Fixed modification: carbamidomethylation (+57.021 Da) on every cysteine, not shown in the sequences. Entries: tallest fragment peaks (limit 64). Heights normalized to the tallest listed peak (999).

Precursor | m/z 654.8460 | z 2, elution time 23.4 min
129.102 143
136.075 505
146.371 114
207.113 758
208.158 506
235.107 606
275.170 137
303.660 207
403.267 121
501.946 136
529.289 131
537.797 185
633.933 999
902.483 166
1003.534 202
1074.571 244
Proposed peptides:
1. AYATEQIEKQK (confidence 99%)
Modified residues: none
Precursor mass error: +4.1 ppm
Share of listed intensity explained: 62%
Bond coverage: 5 of 10
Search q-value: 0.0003
Measured neutral mass: 1307.677 Da
Order taken from the database: A1-Y2, E5-E8, Q10-K11
Peaks accounted for:
275.170 y2
403.267 y3
902.483 y7
1003.534 y8
1074.571 y9
537.797 y9^2
235.107 b2
129.102 y1-H2O
529.289 y9-NH3^2
207.113 a2
136.075 immonium Y

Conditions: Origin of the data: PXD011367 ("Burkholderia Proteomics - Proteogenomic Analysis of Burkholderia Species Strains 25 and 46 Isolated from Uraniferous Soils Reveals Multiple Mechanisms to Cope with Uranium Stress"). Organism of origin: Burkholderia sp. H5.7(2011). Conditions of this sample: strain: SRS-46; genome: SAMN08567954; material: cells; treatment: uranyl nitrate; dose: 1000 µM uranium; time: 1 day; medium: 4 M medium with 0.04% yeast extract. The proteins underwent trypsin digestion. Recorded on Q Exactive.